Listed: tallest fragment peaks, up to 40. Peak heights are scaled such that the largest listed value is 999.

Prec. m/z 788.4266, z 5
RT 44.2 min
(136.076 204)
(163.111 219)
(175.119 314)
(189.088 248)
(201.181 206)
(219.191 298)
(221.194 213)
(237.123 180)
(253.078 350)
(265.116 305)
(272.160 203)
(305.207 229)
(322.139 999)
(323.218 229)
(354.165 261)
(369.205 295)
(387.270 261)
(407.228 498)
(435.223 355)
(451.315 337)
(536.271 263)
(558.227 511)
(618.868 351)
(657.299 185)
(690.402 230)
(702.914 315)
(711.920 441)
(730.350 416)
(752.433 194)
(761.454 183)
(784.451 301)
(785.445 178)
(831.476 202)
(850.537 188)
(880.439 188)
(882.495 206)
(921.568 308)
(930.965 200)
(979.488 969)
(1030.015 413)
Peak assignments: 175.119 is y1 | 387.270 is y3 | 618.868 is b6 2+ | 702.914 is b8-H2O 2+ | 711.920 is b8 2+ | 761.454 is b9 2+ | 831.476 is b11-H2O 2+ | 880.439 is y17 2+ | 882.495 is b12-NH3 2+ | 930.965 is y18 2+ | 979.488 is y19 2+ | 1030.015 is y20 2+
Shortlist:
1. [iTRAQ8plex]-K[iTRAQ8plex]LPSSDVSVGTTVTPTGWGRPSDSASGISDVLR | 90%
Molecular formula: C156[13C]14H281N47[15N]2O57; Calculated mass: 3937.1006 Da; Mass error: -1.0 ppm; Intensity explained: 32%; Specificity: one end was not made by the enzyme; Stretches of unproven order: K1-D6, V7-S8, G10-V13, G17-D30, V31-L32

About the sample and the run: The sample was obtained from Penaeus vannamei. The sample: material: hepatopancreas; treatment: white spot syndrome virus infection; time: 12 h post infection. Proteins were cut into peptides with trypsin. MS/MS acquired on Q Exactive HF.